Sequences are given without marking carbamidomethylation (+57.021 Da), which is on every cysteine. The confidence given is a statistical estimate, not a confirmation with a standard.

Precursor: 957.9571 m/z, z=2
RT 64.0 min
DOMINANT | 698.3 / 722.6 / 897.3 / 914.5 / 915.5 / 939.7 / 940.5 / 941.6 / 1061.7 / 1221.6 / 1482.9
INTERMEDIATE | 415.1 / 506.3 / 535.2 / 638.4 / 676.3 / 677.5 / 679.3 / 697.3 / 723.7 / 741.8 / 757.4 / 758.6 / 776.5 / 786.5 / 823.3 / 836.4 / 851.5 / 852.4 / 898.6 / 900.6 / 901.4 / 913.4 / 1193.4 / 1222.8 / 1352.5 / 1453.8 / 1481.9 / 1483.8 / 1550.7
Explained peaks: 722.6: y7, 851.5: y8 +E, 1061.7: y10 +PI, 1221.6: y11 +C, 1352.5: y12 +M, 1453.8: y13 +T, 1193.4: b10, 1550.7: b14, 676.3: b6-H2O, 836.4: b7-H2O, 535.2: a5, 723.7: y7 isotope, 1222.8: y11 isotope
Top hit: FSVQTMCPIEGEGNIAR[Label:13C(6)]
Posterior probability: 0.90
Calculated monoisotopic mass: 1913.9071 Da; Precursor mass error: -3.9 ppm; Explained intensity: 27%; Species: Mus musculus; Stretches of unproven order: F1-Q4, P8-I9, G11-N14, I15-R17

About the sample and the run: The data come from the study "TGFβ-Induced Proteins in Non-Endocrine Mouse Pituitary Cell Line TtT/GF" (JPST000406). The sample analysed here came from Mus musculus. The peptides result from digestion with trypsin. Spectra from LTQ Orbitrap. Expect fragment mass errors of up to 0.5 m/z.